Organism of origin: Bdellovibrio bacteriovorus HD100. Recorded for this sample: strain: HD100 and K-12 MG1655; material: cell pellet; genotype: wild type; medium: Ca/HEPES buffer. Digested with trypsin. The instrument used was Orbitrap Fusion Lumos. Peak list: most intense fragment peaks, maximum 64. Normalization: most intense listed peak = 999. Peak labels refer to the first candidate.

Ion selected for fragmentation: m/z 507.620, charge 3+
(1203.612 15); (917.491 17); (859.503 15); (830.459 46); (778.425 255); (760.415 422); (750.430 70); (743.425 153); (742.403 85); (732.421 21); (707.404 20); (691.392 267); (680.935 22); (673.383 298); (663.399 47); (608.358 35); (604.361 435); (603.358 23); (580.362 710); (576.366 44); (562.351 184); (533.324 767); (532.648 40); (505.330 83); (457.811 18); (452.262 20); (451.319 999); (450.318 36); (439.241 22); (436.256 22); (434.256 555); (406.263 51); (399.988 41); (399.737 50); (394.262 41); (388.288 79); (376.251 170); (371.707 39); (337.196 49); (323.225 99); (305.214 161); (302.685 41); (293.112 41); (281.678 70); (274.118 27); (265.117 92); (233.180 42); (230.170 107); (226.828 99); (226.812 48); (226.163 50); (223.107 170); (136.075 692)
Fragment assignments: 451.319 -> y1, 226.163 -> y1^2+, 580.362 -> y2, 743.425 -> y3, 830.459 -> y4, 917.491 -> y5, 434.256 -> b1, 533.324 -> b2, 604.361 -> b3, 691.392 -> b4, 778.425 -> b5, 562.351 -> y2-H2O, 281.678 -> y2-H2O^2+, 673.383 -> b4-H2O, 760.415 -> b5-H2O, 406.263 -> a1, 505.330 -> a2, 576.366 -> a3, 663.399 -> a4, 750.430 -> a5, 265.117 -> internal YE-CO, 293.112 -> internal YE, 136.075 -> Imm-Y, 305.214 -> intact tag
Rank 1: [+304.2071]-EVASSYEK[+304.2071]
Probability correct: 99%
Molecular formula: C55[13C]14H111N11[15N]4O22
Matched intensity: 81%
Cleavages seen: 7 of 7
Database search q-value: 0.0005
Stretches of unproven order: none